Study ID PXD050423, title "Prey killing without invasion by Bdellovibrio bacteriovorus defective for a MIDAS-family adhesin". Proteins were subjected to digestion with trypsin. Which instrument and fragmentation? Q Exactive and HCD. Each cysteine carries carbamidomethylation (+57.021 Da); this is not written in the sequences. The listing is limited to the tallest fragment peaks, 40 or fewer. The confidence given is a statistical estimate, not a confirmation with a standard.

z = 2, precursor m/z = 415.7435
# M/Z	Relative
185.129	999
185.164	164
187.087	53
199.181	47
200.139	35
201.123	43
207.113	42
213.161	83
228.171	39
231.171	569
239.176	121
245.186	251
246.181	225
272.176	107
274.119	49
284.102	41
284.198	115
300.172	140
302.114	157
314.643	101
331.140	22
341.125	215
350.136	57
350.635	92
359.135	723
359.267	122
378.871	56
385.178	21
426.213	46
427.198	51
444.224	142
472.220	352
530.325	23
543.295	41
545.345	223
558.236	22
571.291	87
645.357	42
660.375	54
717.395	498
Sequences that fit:
  IGDWLVK (prob. 99%)
Modified residues: none | Calculated mass: 829.4698 Da | Precursor error: +3.2 ppm | Intensity explained: 38% | Backbone bonds with an ion: 5 of 6 | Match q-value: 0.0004 | Observed mass: 829.472 Da | Specificity: one end was not made by the enzyme | Order not shown by the fragments: V6-K7
Peak labels: 246.18 (y2); 359.27 (y3); 545.35 (y4); 660.38 (y5); 717.40 (y6); 472.22 (b4); 228.17 (y2-18); 444.22 (a4); 359.14 (internal GDW)